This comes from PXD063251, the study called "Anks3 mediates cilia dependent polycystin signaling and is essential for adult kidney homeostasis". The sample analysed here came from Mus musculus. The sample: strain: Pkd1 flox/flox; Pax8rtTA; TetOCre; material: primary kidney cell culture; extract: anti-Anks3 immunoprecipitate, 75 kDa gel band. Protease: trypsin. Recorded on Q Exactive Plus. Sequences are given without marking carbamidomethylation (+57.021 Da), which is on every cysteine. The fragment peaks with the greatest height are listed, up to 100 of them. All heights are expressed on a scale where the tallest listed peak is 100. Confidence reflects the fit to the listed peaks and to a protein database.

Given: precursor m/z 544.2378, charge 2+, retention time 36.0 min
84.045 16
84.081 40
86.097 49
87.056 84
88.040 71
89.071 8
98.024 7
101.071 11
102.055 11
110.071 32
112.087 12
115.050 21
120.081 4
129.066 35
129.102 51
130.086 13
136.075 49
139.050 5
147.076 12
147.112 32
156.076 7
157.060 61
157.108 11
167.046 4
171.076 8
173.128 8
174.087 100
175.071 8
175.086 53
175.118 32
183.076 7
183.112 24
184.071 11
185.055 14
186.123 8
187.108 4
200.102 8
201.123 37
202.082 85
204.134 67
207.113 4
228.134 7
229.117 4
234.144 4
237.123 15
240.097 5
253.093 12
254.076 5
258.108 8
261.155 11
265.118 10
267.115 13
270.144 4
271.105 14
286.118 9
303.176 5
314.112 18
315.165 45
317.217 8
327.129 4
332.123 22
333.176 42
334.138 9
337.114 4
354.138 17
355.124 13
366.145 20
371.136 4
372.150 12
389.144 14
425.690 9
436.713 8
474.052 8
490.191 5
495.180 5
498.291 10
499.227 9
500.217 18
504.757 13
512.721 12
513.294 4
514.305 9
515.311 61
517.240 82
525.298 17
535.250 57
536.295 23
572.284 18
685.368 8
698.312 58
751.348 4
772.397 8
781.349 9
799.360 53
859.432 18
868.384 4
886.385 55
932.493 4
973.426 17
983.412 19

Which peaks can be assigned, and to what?
174.087 (a2), 202.082 (b2), 87.056 (a1), 517.240 (y4-H2O), 204.134 (y2), 157.060 (internal SS-H2O), 698.312 (y5), 535.250 (y4), 886.385 (y7), 799.360 (y6), 129.102 (y1-H2O), 136.075 (imm Y), 315.165 (y3-H2O), 333.176 (y3), 84.081 (imm K-NH3), 147.112 (y1), 332.123 (internal W(ox)E), 366.145 (internal YW(ox)), 314.112 (internal W(ox)E-H2O), 973.426 (y8), 84.045 (imm E-H2O), 237.123 (internal TY-CO), 185.055 (b2-NH3), 271.105 (b3-H2O), 389.144 (internal W(ox)EG), 130.086 (y1-NH3), 372.150 (b4-H2O), 147.076 (internal SS-CO), 102.055 (imm E), 184.071 (b2-H2O), 265.118 (internal TY), 781.349 (y6-H2O), 186.123 (y2-H2O), 175.071 (internal SS), 868.384 (y7-H2O), 187.108 (y2-NH3), 371.136 (internal W(ox)EG-H2O)

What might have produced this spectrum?
1. NSSTYW(ox)EGK (0.90)

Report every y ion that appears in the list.
y1, y2, y3, y4, y5, y6, y7 and y8.

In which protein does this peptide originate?
Threonine--tRNA ligase 1, cytoplasmic (Tars1, Q9D0R2), residues 279 to 287.

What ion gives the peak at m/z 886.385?
The signal at m/z 886.385 corresponds to y7, namely the last 7 residues (STYWEGK), charge 1+.